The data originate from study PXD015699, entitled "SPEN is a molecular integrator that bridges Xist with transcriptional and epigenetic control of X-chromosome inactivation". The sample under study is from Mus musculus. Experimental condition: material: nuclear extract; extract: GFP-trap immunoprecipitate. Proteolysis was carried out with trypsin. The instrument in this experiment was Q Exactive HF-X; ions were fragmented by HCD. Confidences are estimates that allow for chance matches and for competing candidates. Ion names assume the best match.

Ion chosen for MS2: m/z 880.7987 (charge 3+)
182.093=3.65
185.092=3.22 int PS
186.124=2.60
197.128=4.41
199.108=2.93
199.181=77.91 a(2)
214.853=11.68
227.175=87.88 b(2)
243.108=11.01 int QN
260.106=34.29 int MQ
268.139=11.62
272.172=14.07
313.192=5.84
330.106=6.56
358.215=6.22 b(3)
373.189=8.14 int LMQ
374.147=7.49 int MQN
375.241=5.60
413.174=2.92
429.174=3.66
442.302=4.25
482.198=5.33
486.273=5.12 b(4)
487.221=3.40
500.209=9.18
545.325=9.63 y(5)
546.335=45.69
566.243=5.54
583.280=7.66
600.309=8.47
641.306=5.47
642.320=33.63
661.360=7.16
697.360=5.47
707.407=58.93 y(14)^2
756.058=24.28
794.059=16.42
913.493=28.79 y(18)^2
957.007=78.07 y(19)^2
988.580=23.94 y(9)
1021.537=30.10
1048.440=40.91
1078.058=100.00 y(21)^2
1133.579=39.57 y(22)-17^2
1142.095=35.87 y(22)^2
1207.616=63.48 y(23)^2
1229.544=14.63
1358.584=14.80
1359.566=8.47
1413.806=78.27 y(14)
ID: LLMQNQSSTSHPGASISLSRPSLTK
Probability: 90%
Other possibilities: n/a
Mods: none
Elemental formula: C111H190N34O38S
Share of listed intensity explained: 67%
Backbone bonds with an ion: 8 of 24
Protein match: SOSS complex subunit C (Inip, Q3TXT3)
Neutral mass: 2639.374 Da